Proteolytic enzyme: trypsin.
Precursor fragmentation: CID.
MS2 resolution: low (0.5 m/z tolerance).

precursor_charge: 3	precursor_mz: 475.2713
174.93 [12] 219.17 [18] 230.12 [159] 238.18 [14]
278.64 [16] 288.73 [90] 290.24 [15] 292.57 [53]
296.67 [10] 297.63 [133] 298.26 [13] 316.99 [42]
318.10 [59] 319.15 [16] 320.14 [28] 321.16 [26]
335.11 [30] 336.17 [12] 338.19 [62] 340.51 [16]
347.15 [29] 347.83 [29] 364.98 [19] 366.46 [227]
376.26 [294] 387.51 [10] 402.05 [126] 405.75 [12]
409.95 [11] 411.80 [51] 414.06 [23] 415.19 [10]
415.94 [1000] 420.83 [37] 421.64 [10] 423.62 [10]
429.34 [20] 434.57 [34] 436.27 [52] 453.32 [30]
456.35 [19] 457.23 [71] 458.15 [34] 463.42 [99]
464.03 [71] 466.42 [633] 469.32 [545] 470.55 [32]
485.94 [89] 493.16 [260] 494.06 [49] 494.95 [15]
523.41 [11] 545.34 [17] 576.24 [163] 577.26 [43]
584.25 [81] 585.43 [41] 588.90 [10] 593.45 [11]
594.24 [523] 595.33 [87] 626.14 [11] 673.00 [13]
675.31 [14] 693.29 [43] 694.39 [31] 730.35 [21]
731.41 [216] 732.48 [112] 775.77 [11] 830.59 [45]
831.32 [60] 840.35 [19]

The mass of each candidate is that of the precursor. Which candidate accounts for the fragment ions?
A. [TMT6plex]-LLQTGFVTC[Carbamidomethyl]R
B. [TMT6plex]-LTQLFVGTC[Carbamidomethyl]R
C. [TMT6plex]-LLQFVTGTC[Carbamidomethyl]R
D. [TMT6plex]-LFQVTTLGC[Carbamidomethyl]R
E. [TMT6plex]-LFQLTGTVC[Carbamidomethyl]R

Choice C, [TMT6plex]-LLQFVTGTC[Carbamidomethyl]R. b and y ions matched in the spectrum: 7 for A, 5 for B, 14 for C, 2 for D and 7 for E.

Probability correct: 0.99
Fragment assignments: 415.94: b5 2+ | 466.42: b6 2+ | 469.32: p-H2O 3+ | 594.24: y5 | 493.16: y4 | 366.46: b4 2+ | 731.41: b4 | 576.24: y5-H2O | 297.63: y5 2+ | 732.48: b4 isotope | 288.73: y5-H2O 2+ | 485.94: b7-H2O 2+ | 595.33: y5 isotope | 584.25: b3 | 457.23: b6-H2O 2+ | 318.10: y2-NH3 | 436.27: y3 | 494.06: y4 isotope | 830.59: b5 | 693.29: y6 | 577.26: y5-H2O isotope | 585.43: b3 isotope | 420.83: y7 2+ | 335.11: y2 | 347.15: y6 2+